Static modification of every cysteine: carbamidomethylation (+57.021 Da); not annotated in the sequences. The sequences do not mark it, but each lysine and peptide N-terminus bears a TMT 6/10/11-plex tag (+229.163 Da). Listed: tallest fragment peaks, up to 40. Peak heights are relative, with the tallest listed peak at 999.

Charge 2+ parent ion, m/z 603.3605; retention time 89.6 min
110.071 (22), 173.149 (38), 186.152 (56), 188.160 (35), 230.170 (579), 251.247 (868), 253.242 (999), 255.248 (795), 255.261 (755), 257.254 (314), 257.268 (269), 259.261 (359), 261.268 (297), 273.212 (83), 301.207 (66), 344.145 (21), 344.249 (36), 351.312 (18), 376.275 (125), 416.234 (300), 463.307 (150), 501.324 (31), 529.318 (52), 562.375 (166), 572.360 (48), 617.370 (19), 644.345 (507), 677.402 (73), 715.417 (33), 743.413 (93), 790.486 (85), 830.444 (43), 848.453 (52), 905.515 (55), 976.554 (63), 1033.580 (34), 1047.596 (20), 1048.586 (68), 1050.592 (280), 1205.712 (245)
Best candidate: ADLDVSK
Match probability: 99%
Modifications: only the fixed ones; Chemical formula: C47[13C]8H94N10[15N]2O17; Theoretical neutral mass: 1204.7069 Da; Measured neutral mass: 1204.706 Da
Labelled peaks: 230.170: cleaved tag | 273.212: a1 | 301.207: b1 | 344.145: int. DLD | 376.275: y1 | 416.234: b2 | 463.307: y2 | 501.324: a3 | 529.318: b3 | 562.375: y3 | 644.345: b4 | 677.402: y4 | 715.417: a5 | 743.413: b5 | 790.486: y5 | 830.444: b6 | 905.515: y6 | 1205.712: precursor

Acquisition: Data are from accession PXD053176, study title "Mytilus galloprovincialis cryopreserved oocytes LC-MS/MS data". Species sampled: Mytilus galloprovincialis. The sample: material: oocytes; multiplexed conditions: seawater control, DMSO 1.5 M, ethylene glycol 1.5 M, each cryoprotectant with flash freezing or monitored slow freezing; fraction: 3. The proteins underwent trypsin digestion. Spectra were acquired on LTQ Orbitrap Elite.